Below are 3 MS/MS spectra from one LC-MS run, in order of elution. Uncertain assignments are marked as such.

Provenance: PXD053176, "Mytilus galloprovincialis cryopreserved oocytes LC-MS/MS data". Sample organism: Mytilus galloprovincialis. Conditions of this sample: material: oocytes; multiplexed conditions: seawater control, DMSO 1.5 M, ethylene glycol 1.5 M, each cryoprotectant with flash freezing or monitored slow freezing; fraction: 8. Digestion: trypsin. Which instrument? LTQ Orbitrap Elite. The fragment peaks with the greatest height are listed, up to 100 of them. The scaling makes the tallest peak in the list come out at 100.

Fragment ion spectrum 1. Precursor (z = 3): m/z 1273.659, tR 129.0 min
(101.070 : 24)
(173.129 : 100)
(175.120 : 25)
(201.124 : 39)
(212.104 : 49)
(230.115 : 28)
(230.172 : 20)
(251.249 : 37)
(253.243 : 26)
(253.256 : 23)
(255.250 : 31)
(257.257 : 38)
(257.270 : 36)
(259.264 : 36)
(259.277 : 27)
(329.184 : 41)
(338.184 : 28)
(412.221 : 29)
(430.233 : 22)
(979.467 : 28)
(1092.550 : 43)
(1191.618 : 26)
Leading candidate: SIQTVSLDLSHQSK[TMT6plex]DTTNENSLVLNINGNEYR, good
Organism: Mytilus galloprovincialis
Order not fixed by the main ion series: S1-I2, V5-L22, N25-E30
Peak labels: 175.120 y1; 338.184 y2; 979.467 y8; 1092.550 y9; 1191.618 y10; 201.124 b2; 329.184 b3; 430.233 b4; 412.221 b4-H2O; 173.129 a2; 212.104 internal QT-H2O; 230.115 internal QT; 101.070 imm Q; 230.172 cleaved tag

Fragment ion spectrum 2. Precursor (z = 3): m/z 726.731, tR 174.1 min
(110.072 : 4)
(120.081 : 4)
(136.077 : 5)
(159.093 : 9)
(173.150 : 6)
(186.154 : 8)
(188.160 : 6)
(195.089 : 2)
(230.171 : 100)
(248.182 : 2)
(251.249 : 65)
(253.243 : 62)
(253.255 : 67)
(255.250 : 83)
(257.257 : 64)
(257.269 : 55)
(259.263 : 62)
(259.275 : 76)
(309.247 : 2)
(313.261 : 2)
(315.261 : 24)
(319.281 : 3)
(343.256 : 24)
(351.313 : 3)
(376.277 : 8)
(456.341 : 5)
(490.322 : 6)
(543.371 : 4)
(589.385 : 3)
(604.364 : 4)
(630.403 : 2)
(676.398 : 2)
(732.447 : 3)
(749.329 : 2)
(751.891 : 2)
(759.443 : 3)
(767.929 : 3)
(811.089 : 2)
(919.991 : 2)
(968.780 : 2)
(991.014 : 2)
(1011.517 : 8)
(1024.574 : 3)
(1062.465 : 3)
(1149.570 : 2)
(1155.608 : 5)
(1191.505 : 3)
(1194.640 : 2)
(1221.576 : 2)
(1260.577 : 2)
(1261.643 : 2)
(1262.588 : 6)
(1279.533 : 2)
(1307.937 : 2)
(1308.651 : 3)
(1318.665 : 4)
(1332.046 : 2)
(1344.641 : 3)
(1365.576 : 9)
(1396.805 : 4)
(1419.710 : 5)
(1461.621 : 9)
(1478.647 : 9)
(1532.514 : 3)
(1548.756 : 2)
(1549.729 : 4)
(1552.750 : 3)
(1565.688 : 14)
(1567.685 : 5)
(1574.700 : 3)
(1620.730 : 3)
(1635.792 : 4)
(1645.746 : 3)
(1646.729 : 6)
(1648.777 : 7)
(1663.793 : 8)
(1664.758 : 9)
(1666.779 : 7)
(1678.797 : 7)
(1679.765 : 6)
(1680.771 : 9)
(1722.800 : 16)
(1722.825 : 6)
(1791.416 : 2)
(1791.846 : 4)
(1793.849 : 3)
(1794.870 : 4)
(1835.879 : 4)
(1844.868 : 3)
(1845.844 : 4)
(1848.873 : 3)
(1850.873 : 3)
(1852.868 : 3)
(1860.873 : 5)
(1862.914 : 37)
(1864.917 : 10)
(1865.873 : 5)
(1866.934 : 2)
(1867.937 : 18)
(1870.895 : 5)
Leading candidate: none found

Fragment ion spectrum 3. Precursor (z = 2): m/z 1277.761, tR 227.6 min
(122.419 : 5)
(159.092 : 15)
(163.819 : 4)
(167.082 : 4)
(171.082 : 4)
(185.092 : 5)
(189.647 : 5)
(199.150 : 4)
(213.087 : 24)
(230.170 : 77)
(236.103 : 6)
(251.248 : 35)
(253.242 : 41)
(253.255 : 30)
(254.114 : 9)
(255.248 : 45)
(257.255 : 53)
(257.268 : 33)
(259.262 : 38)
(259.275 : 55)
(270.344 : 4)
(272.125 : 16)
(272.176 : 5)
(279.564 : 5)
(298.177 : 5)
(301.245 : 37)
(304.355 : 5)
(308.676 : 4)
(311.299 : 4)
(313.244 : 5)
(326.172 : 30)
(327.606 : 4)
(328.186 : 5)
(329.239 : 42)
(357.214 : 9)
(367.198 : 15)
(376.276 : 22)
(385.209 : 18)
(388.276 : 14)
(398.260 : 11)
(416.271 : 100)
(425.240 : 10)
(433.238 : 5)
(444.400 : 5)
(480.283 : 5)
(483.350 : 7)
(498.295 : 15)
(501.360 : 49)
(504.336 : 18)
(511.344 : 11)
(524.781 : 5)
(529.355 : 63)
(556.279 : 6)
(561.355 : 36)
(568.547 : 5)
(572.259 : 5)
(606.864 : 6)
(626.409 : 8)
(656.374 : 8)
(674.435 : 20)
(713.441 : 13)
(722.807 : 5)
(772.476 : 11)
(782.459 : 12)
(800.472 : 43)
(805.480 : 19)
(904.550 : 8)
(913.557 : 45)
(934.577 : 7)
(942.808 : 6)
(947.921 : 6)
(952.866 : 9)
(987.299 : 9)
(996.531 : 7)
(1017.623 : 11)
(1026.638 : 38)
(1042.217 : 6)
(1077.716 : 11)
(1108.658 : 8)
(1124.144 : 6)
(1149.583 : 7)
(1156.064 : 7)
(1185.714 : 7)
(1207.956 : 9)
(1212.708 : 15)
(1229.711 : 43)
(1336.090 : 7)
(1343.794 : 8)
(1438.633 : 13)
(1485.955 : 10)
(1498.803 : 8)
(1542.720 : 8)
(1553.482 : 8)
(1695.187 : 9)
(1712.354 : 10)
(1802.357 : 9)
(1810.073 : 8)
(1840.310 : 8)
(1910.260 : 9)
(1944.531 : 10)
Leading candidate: [TMT6plex]-VSLPSSEIWIPDIVLLGQK[TMT6plex] isolated at M+2, good
Organism: Mytilus galloprovincialis
Order not fixed by the main ion series: E7-L15
Peak labels: 376.276 y1; 504.336 y2; 561.355 y3; 674.435 y4; 329.239 b1; 416.271 b2; 529.355 b3; 626.409 b4; 713.441 b5; 800.472 b6; 398.260 b2-H2O; 511.344 b3-H2O; 782.459 b6-H2O; 301.245 a1; 388.276 a2; 501.360 a3; 772.476 a6; 254.114 internal PSS-H2O; 272.125 internal PSS; 298.177 internal SLP; 326.172 internal IPD; 328.186 internal DIV; 385.209 internal SLPS; 425.240 internal PDIV; 159.092 imm W; 230.170 cleaved tag